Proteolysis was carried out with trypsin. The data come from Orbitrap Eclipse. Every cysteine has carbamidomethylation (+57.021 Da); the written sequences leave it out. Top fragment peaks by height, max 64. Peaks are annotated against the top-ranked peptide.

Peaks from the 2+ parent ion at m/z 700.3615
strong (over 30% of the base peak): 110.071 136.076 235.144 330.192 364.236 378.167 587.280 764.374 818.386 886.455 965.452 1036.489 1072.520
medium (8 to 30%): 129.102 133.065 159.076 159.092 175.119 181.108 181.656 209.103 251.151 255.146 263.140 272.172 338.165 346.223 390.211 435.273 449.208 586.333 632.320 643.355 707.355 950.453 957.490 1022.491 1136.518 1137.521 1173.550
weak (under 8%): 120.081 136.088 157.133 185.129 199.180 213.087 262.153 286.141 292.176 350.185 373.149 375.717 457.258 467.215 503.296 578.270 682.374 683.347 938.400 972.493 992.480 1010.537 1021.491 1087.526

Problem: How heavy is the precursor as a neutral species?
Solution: 1398.708 Da, found by subtracting 1.00728 from the m/z and multiplying the difference by 2.

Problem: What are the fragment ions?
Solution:
110.071 → imm H
120.081 → imm F
175.119 → y1
199.180 → a2
255.146 → y2-NH3
272.172 → y2
346.223 → b3-H2O
364.236 → b3
435.273 → b4
578.270 → y10-H2O^2
587.280 → y10^2
632.320 → y5
818.386 → y7
965.452 → y8
1036.489 → y9
1173.550 → y10

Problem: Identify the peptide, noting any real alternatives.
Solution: LLHAFGECTVPR [firm, 99%]
Probable second peptide in the scan: YVDAWGGM(ox)IQSR, charge 2, m/z 699.83; its peaks: y2 262.153, b2 263.140, b3 378.167, y3 390.211, y4 503.296, y6 707.355, y7 764.374, y8 950.453, y9 1021.491, y10 1136.518